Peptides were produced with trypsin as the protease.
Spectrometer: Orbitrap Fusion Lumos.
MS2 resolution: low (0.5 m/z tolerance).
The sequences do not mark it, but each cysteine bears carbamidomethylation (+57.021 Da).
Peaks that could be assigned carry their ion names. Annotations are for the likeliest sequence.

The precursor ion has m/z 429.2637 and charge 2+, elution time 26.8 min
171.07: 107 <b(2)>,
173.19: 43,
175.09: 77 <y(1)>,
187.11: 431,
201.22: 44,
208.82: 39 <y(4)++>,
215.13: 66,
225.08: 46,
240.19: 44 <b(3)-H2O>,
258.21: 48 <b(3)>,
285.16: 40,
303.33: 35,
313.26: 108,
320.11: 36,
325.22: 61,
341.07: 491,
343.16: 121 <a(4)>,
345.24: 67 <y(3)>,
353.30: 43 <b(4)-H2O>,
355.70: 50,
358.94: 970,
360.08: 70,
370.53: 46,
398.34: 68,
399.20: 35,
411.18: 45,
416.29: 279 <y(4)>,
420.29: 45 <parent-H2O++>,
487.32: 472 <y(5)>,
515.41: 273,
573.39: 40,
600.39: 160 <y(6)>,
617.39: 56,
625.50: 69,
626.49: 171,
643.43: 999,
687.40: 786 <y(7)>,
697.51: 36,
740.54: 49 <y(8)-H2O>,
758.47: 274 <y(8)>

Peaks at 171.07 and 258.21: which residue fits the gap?
The gap is 87.14, which matches serine (S), residue mass 87.03.

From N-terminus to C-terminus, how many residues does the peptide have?
9 residues long.

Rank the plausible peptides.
{"VASLAAVAR": "very high, 99%"}

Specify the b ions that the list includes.
b2 and b3.